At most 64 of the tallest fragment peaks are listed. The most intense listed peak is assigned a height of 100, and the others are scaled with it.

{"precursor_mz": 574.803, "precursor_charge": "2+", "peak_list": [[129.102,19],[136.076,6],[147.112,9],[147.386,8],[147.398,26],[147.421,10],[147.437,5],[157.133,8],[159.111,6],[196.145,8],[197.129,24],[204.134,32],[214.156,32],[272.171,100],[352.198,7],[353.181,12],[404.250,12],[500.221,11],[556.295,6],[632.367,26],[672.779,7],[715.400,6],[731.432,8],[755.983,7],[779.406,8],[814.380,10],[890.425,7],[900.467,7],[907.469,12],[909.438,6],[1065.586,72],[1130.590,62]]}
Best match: QIQM[Oxidation]VESIGK
ID confidence: 99%
Formula: C48H85N13O17S
Calculated monoisotopic mass: 1147.5907 Da
Share of listed intensity explained: 35%
Observed mass: 1147.591 Da
Order taken from the database: Q1-I2, V5-E6, S7-I8
Annotated peaks: y1 147.112, y2 204.134, y4 404.250, y6 632.367, y7 779.406, y8 907.469, y1-H2O 129.102, y7-CH4SO 715.400, y8-NH3 890.425, b3-H2O 352.198, b3-NH3 353.181, b4-NH3 500.221, b7-H2O 814.380, a2 214.156

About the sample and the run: Species in the dataset: Spodoptera frugiperda and Trichoplusia ni. The sample: strain: High Five; material: cells; extract: tryptic peptides, high pH reversed-phase prefractionated; method: MaxQuant Andromeda peak list, HCD FTMS. Enzymatic digestion was performed using trypsin. Charge deconvolution was applied to those fragments whose charge was readable.